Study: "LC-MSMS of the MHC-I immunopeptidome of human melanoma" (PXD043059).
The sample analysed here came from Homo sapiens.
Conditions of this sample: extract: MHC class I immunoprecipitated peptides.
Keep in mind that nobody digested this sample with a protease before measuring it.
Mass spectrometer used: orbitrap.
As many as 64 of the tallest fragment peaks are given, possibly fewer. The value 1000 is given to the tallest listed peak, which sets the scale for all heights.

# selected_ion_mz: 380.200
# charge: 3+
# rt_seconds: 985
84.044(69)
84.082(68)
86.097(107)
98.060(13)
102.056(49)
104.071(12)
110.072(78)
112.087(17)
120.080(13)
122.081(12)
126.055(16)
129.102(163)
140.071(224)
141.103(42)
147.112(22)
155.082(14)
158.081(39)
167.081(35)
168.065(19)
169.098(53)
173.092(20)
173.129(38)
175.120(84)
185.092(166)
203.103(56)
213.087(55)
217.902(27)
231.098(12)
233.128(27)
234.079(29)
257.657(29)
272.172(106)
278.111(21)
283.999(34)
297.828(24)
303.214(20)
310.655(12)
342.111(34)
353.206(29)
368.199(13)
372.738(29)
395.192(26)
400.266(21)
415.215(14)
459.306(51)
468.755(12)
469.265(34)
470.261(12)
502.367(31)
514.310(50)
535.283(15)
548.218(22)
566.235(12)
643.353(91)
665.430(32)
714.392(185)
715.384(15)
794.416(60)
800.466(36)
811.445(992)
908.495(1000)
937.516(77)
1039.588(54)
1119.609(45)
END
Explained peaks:
| m/z | ion |
|---|---|
| 175.12 | y1 |
| 272.17 | y2 |
| 400.27 | y3 |
| 514.31 | y4 |
| 257.66 | y4++ |
| 643.35 | y5 |
| 714.39 | y6 |
| 811.45 | y7 |
| 908.50 | y8 |
| 231.10 | b2 |
| 794.42 | y7-NH3 |
| 213.09 | b2-H2O |
| 102.06 | a1 |
| 203.10 | a2 |
| 141.10 | internal PA-CO |
| 169.10 | internal PA |
| 395.19 | internal PPAE |
| 84.04 | Imm-E-H2O |
| 84.08 | Imm-K-NH3 |
| 112.09 | Imm-R-NH3 |
Proposed sequence: ETPPAENKPR
Estimated confidence: 99%
Molecular formula: C48H79N15O17
Intensity explained: 64%
Bond coverage: 8 of 9
Organism: Homo sapiens
Precursor neutral mass: 1137.578 Da